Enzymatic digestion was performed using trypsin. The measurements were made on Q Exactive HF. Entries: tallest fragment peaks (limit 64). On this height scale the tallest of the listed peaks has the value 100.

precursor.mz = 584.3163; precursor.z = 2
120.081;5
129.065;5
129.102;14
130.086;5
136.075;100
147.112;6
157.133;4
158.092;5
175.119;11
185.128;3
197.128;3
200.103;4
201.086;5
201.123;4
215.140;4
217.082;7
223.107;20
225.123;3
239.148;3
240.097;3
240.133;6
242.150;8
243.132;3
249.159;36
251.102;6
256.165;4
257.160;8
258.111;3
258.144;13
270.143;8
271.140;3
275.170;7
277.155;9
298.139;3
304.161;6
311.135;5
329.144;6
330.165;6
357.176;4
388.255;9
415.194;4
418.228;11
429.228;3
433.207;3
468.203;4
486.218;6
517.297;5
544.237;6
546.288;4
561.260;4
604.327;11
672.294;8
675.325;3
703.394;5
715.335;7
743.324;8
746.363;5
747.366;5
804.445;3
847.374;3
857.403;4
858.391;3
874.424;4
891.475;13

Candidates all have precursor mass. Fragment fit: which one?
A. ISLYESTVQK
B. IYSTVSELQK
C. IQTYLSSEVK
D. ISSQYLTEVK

Which one? B, IYSTVSELQK.

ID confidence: 99%
Assignments:
  147.112 y1
  275.170 y2
  388.255 y3
  517.297 y4
  604.327 y5
  703.394 y6
  804.445 y7
  891.475 y8
  277.155 b2
  129.102 y1-H2O
  130.086 y1-NH3
  257.160 y2-H2O
  258.144 y2-NH3
  546.288 b5-H2O
  249.159 a2
  201.123 int TV
  215.140 int EL-CO
  217.082 int SE
  223.107 int YS-CO
  225.123 int EL-H2O
  242.150 int LQ
  243.132 int EL
  251.102 int YS
  330.165 int SEL
  136.075 Imm-Y
Likely co-fragmented peptide: REEEQAMQAEIEER, 3+, precursor 583.27. Ions: y1 175.119, y2 304.161, b3 415.194, b4 544.237, b5 672.294, y5 675.325, y6 746.363, y7 874.424